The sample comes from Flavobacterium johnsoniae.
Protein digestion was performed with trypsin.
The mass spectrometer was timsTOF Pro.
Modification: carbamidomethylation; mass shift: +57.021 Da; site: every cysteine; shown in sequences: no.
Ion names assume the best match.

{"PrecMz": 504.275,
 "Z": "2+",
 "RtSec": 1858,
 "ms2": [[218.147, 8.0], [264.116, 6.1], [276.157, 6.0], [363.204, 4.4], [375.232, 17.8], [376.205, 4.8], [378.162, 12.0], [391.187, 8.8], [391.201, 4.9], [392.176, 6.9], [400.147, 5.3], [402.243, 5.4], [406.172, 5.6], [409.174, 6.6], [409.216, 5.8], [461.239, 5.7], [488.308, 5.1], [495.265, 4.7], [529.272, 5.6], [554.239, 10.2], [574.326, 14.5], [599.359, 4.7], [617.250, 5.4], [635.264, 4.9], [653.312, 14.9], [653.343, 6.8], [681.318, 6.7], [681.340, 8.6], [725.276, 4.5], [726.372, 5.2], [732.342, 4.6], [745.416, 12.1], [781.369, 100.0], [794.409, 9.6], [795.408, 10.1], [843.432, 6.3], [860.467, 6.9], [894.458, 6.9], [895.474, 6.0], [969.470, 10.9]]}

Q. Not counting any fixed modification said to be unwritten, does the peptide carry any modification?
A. Negative.

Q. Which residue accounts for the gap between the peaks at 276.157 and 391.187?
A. gap=115.030; residue=aspartate (D); residue mass=115.027

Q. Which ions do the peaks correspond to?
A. y7 = 781.369 | y5 = 653.312 | y4 = 554.239 | y3 = 391.187 | y8 = 894.458 | b8-H2O = 843.432 | y2 = 276.157 | b6-H2O = 599.359 | prec-H2O++ = 495.265

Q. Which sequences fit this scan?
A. IIGAVYDEK, 99%